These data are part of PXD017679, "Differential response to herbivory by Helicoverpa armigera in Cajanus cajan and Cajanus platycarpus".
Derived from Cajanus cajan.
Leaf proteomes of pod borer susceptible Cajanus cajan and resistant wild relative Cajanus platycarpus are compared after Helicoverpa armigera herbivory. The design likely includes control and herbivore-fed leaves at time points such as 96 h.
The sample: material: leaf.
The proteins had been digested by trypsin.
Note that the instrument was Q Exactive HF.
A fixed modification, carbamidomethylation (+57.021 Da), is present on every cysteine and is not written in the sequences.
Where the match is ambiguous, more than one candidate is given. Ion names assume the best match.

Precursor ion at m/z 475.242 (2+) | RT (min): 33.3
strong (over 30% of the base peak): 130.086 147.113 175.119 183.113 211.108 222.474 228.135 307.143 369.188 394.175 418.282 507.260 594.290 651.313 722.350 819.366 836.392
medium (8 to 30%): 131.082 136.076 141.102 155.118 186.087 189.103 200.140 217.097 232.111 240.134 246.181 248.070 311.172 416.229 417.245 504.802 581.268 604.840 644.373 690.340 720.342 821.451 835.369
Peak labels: y7 722.350; y3 394.175; b2 228.135; y1 147.113; y6 651.313; y2 307.143; y8 836.392; y1-NH3 130.086; b2-NH3 211.108; y5 594.290; y8-NH3 819.366; y4 507.260; a2 200.140; internal SC 248.070; internal NA 186.087
Suggested sequence: LNAGSLSCK (firm, 99%)
Mods: only the fixed ones
Chemical formula: C38H68N12O14S
Theoretical neutral mass: 948.4699 Da
Matched intensity: 54%
Cleavages seen: 8 of 8
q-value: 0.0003
From protein: Uncharacterized protein (KK1_034150, A0A151RPD6)
Species: Cajanus cajan
Measured neutral mass: 948.469 Da
Order taken from the database: none